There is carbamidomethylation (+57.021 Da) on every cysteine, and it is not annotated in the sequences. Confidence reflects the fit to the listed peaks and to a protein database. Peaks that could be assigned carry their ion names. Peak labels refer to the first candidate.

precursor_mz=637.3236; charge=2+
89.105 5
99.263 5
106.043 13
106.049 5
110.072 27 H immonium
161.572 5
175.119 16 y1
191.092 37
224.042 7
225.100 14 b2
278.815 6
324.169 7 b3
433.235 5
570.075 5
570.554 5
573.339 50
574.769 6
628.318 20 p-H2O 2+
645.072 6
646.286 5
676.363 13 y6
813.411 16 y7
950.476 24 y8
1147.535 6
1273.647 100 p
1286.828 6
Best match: HSVHHTSLAER 99%
Elemental formula: C53H84N20O17 | Precursor mass error: +0.2 ppm | Intensity explained: 57% | Cleavages seen: 5 of 10 | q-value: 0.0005 | Species: Streptomyces rimosus

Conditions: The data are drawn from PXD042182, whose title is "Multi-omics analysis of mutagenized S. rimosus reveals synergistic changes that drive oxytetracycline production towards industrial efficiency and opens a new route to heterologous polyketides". The sample was sourced from Streptomyces rimosus subsp. rimosus. The sample: material: cells. Cleaved with trypsin. Instrument used: Q Exactive HF. These are deconvoluted peaks, so an ion of higher charge, the precursor included, can appear at its 1+ m/z.